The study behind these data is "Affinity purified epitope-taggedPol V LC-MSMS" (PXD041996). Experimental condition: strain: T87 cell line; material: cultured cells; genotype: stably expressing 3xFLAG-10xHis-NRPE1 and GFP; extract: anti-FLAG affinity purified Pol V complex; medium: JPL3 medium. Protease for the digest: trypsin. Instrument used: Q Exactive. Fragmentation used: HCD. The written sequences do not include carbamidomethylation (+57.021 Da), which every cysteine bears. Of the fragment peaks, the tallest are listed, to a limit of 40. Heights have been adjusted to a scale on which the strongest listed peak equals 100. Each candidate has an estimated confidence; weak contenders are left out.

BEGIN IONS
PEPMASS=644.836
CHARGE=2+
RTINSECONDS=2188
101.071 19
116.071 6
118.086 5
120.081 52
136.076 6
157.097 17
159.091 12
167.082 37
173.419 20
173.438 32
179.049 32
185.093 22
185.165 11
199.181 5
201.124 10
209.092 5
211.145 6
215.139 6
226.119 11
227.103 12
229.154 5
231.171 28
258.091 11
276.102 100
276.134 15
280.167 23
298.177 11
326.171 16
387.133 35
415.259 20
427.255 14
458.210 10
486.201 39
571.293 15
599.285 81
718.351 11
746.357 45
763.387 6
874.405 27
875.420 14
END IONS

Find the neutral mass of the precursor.
1287.657 Da [(m/z − 1.00728) × 2].

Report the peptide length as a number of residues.
11 residues long.

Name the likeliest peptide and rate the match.
CPEVLFQPSLV (very high)

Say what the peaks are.
118.09 [y1+], 231.17 [y2+], 415.26 [y4+], 258.09 [b2+], 387.13 [b3+], 486.20 [b4+], 599.29 [b5+], 746.36 [b6+], 874.41 [b7+], 458.21 [a4+], 571.29 [a5+], 157.10 [internal PS-CO], 167.08 [internal PS-H2O], 185.09 [internal PS], 201.12 [internal SL], 209.09 [internal PE-H2O], 226.12 [internal QP], 227.10 [internal PE], 276.13 [internal FQ], 280.17 [internal PSL-H2O], 298.18 [internal PSL], 326.17 [internal PEV], 101.07 [immonium Q], 120.08 [immonium F]

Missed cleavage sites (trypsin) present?
None were missed.

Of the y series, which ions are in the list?
y1, y2 and y4.